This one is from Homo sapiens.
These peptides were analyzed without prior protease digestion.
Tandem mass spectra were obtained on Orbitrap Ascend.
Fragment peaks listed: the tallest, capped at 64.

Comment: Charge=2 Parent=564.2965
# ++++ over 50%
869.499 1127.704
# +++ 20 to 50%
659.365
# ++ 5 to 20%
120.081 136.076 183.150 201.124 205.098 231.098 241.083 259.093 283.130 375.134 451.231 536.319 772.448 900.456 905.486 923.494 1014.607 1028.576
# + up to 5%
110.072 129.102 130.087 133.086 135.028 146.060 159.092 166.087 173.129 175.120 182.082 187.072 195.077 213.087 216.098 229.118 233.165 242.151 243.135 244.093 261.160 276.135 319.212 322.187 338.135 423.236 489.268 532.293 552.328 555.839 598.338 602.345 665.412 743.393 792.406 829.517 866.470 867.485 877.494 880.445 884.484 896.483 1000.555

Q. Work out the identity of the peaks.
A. 205.098 = y(1)+ | 602.345 = y(4)+ | 659.365 = y(5)+ | 772.448 = y(6)+ | 869.499 = y(7)+ | 259.093 = b(2)+ | 923.494 = b(8)+ | 241.083 = b(2)-H2O+ | 338.135 = b(3)-H2O+ | 792.406 = b(7)-H2O+ | 905.486 = b(8)-H2O+ | 231.098 = a(2)+ | 552.328 = PLGRQ internal | 665.412 = PLGRQL internal | 159.092 = imm W

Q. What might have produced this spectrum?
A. EEPLGRQLW
Match probability: 99%

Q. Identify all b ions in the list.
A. b2 and b8.